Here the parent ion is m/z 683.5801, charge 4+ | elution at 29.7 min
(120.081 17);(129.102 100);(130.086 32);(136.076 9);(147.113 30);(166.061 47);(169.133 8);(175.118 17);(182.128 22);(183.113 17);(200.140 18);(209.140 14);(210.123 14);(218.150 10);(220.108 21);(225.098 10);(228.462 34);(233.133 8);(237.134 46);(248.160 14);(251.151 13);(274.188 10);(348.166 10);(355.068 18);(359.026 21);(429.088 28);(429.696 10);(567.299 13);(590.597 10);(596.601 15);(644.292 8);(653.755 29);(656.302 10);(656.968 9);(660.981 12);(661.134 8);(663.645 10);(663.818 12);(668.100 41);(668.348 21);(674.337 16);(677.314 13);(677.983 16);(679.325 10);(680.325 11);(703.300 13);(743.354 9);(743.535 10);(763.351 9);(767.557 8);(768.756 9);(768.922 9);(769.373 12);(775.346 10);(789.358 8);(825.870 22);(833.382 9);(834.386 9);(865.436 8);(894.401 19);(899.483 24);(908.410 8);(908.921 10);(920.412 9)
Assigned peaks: 147.113 = y1, 218.150 = y2, 674.337 = y6, 899.483 = y8, 663.645 = y18+++, 743.354 = b8, 429.696 = b9++, 653.755 = b13++, 703.300 = b14++, 129.102 = y1-H2O, 130.086 = y1-NH3, 200.140 = y2-H2O, 768.922 = y14-H2O++, 908.410 = b18-NH3++, 679.325 = precursor-NH3++++
Putative peptide: HAATHGPADCSEEVAEVKPKPETEAK [90%]
Modified residues: none
Chemical formula: C115H183N33O42S
Monoisotopic mass: 2730.2919 Da
Precursor mass error: -0.2 ppm
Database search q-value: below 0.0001
Protein's organism: Homo sapiens
Observed mass: 2730.291 Da
Order not shown by the fragments: H1-A8, C10-E13, A15-K18, P19-K20, P21-E24

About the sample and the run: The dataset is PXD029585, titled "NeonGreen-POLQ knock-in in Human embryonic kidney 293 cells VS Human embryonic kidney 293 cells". The sample was taken from Homo sapiens. Sample conditions: strain: HEK-293T; material: nuclear extract; extract: mNeonGreen-Trap immunoprecipitation. Digestion of the proteins employed trypsin. Instrument and fragmentation method: Orbitrap Exploris 480, HCD.